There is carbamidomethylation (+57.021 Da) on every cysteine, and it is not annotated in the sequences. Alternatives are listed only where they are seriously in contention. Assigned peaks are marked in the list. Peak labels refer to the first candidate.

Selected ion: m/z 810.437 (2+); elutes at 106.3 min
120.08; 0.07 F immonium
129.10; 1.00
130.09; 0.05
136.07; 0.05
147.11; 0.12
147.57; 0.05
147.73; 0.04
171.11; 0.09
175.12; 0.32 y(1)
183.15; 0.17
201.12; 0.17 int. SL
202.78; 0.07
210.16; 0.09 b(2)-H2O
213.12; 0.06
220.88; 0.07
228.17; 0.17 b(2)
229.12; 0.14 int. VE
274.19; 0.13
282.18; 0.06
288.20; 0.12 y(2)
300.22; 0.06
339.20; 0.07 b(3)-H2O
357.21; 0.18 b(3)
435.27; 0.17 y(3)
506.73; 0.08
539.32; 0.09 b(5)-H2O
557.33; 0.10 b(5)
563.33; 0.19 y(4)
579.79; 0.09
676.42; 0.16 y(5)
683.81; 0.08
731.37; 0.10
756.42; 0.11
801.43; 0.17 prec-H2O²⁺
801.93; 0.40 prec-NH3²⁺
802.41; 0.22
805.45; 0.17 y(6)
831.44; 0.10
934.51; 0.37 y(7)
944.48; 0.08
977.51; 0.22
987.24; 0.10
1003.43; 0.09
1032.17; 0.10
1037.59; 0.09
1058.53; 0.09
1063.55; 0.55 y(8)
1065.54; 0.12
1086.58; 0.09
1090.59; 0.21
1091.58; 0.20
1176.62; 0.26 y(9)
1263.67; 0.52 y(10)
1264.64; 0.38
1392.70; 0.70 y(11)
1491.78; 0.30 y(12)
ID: KVESLEEEIQFLR
Match probability: 0.99
Backbone bonds with an ion: 12 of 12
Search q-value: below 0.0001
From protein: Glial fibrillary acidic protein (Gfap, P03995)
Organism: Mus musculus
Observed mass: 1618.859 Da
Stretches of unproven order: none

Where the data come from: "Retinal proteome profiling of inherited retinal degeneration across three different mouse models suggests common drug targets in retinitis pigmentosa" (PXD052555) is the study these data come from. Organism(s): Mus musculus. Retinal proteomes of inherited retinal degeneration mouse models were compared with age- and sex-matched wild-type mice to find shared disease pathways and possible drug targets in retinitis pigmentosa. This set holds the rd10 cohort reared in darkness to postnatal day 28, then moved to cyclic light and sampled at postnatal day 38, with 6 rd10 and 6 wild-type retinas analysed by data-dependent acquisition. Digestion protease: trypsin. Run on Q Exactive, fragmented with HCD.